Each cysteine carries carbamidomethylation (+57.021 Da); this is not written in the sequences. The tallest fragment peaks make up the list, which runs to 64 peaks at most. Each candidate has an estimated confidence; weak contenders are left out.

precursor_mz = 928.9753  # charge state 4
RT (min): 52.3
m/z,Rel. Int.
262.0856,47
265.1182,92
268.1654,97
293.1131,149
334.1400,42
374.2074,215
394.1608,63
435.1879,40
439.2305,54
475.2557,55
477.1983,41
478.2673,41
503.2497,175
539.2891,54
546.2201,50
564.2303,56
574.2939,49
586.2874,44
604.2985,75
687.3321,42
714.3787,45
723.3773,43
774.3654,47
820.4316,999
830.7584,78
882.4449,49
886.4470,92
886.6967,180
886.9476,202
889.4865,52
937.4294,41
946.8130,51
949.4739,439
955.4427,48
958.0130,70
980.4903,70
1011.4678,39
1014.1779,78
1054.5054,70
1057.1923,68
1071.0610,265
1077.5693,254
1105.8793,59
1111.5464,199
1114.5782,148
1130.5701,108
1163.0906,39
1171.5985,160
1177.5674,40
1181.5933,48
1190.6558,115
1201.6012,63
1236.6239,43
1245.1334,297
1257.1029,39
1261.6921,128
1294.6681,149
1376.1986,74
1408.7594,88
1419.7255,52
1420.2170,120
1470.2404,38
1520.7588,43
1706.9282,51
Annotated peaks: y3 (439.2305), y6 (723.3773), y7 (820.4316), y8 (949.4739), y9 (1077.5693), y9^2 (539.2891), y10 (1190.6558), y11 (1261.6921), y12 (1408.7594), y15 (1706.9282), y16^2 (889.4865), y17^2 (958.0130), y19^2 (1071.0610), y19^3 (714.3787), y20^2 (1114.5782), y21^2 (1171.5985), y22^2 (1245.1334), y23^2 (1294.6681), y24^2 (1376.1986), y25^2 (1419.7255), y25^3 (946.8130), y26^2 (1470.2404), y26^3 (980.4903), y27^2 (1520.7588), y27^3 (1014.1779), b3 (268.1654), y21-NH3^2 (1163.0906), y22-NH3^2 (1236.6239), internal-YT (265.1182), internal-PIY (374.2074), y25^2 iso1 (1420.2170)
Interpretation: AVPIYQTTSYVFNSPEHAANLFALKEPGNIYTR at M+1 - 60% / AVPIYQ(deam)TTSYVFNSPEHAANLFALKEPGNIYTR - 25%
The 1 Da shift has two readings: isotope or deamidation.
Protein match: O-acetylhomoserine/O-acetylserine sulfhydrylase (Cthe_1842, A3DGI4)

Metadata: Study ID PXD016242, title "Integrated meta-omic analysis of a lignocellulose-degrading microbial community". Sample details: organism: SEM1b microbial consortium (Ruminiclostridium thermocellum, Coprothermobacter proteolyticus, Methanothermobacter thermautotrophicus and others); material: cells from culture; medium: spruce cellulose medium; time: 23 h. For digestion, trypsin was used. Fragmentation was carried out by HCD, with Q Exactive as the instrument.